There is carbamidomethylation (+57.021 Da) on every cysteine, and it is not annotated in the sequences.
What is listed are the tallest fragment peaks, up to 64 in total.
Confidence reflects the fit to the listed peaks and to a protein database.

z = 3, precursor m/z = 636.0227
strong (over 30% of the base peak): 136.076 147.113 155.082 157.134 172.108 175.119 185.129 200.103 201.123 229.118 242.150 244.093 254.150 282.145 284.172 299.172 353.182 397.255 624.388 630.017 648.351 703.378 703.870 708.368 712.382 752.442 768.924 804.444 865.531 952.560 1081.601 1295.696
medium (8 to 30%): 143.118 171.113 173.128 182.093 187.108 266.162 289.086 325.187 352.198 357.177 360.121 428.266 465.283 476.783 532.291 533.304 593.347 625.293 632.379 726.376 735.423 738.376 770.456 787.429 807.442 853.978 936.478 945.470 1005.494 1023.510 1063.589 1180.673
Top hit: QAVALQDVESLQNLLHK
Reliability: strong
Could also be: none close
Bonds covered: 14 of 16
Neutral mass: 1905.046 Da
Order not fixed by the main ion series: Q1-A2, N13-L14
Ions assigned: 147.11: y1 | 284.17: y2 | 397.26: y3 | 624.39: y5 | 752.44: y6 | 865.53: y7 | 952.56: y8 | 476.78: y8^2 | 1081.60: y9 | 1180.67: y10 | 1295.70: y11 | 648.35: y11^2 | 712.38: y12^2 | 768.92: y13^2 | 804.44: y14^2 | 853.98: y15^2 | 200.10: b2 | 299.17: b3 | 726.38: b7 | 266.16: y2-18 | 735.42: y6-17 | 1063.59: y9-18 | 703.38: y12-18^2 | 703.87: y12-17^2 | 182.09: b2-18 | 282.15: b3-17 | 352.20: b4-18 | 353.18: b4-17 | 465.28: b5-18 | 593.35: b6-18 | 708.37: b7-18 | 807.44: b8-18 | 936.48: b9-18 | 1023.51: b10-18 | 172.11: a2 | 630.02: p-18^3 | 143.12: int AV-28 | 157.13: int AL-28 | 171.11: int AV | 173.13: int SL-28 | 185.13: int AL | 201.12: int SL | 229.12: int VE | 242.15: int LQ | 244.09: int QD | 357.18: int LQD

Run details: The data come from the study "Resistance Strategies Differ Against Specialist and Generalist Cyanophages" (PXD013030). Digestion enzyme: trypsin. Fragment spectra were generated by HCD and measured on Q Exactive.